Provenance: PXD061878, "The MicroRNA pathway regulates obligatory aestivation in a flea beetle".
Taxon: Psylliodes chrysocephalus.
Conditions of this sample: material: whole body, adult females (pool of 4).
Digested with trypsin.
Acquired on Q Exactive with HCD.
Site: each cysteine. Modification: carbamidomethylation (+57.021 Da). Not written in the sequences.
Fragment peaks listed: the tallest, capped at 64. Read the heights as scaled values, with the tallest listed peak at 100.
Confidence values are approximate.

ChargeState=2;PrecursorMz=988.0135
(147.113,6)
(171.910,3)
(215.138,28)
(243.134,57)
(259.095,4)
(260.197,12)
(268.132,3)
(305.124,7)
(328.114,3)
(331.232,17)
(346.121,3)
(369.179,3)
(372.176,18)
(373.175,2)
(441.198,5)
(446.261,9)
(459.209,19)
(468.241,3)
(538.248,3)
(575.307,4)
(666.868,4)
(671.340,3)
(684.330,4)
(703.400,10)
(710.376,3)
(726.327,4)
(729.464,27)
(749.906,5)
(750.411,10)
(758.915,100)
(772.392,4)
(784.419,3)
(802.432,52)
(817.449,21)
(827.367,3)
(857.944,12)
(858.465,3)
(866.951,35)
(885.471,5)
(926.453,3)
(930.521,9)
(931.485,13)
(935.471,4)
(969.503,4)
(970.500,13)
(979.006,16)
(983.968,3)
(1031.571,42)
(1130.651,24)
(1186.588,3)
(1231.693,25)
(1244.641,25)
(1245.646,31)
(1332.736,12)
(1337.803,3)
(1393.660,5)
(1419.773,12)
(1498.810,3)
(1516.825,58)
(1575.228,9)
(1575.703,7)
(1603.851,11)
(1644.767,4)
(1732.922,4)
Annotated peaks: 147.113 y1; 215.138 a2; 243.134 b2; 259.095 internal EE; 260.197 y2; 328.114 internal EES-H2O; 331.232 y3; 346.121 internal EES; 372.176 b3; 373.175 internal KED; 441.198 b4-H2O; 446.261 y4; 459.209 b4; 538.248 b5-H2O; 575.307 y5; 666.868 y12^2; 703.400 y6; 726.327 b7-H2O; 749.906 y14-H2O^2; 750.411 y14-NH3^2; 758.915 y14^2; 802.432 y15^2; 817.449 y7; 827.367 b8-H2O; 857.944 y16-H2O^2; 866.951 y16^2; 926.453 b9-H2O; 930.521 y8; 931.485 y17^2; 979.006 p-H2O^2; 1031.571 y9; 1130.651 y10; 1231.693 y11; 1332.736 y12; 1419.773 y13; 1498.810 y14-H2O; 1516.825 y14; 1603.851 y15; 1732.922 y16
Best candidate: LEESPSTTVTLNKEDALK
Confidence: 0.99
Formula: C84H143N21O33; From protein: Pyruvate dehydrogenase E1 component subunit alpha (PSYICH_LOCUS2013, A0A9P0CGI7); Protein positions: 45-62